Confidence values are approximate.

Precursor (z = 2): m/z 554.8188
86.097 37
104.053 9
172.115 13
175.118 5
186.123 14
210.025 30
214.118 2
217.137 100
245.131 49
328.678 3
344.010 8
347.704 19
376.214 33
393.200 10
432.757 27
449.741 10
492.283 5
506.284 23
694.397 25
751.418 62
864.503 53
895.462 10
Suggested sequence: MIIGPSHVVR (90%)
PTMs: none; Chemical formula: C49H85N15O12S; Precursor mass error: +0.7 ppm; Cleavages seen: 4 of 9; Source protein: Uncharacterized protein (PP_1788, Q88LY8); Position in protein: 1-10; Order taken from the database: M1-I2, P5-V9
Peaks accounted for:
y1	175.118
y6	694.397
y6 2+	347.704
y7	751.418
y7 2+	376.214
y8	864.503
y8 2+	432.757
b2	245.131
a2	217.137
imm(L/I)	86.097
imm(M)	104.053

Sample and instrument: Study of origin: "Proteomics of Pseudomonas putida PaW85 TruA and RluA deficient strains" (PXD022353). The sample is from Pseudomonas putida KT2440. The sample: strain: PaW85 (KT2440 isogenic); material: whole cells; genotype: rluA deletion; medium: M9 glucose + casamino acids; time: mid-log phase. Protease for the digest: trypsin. Data were collected on LTQ Orbitrap XL.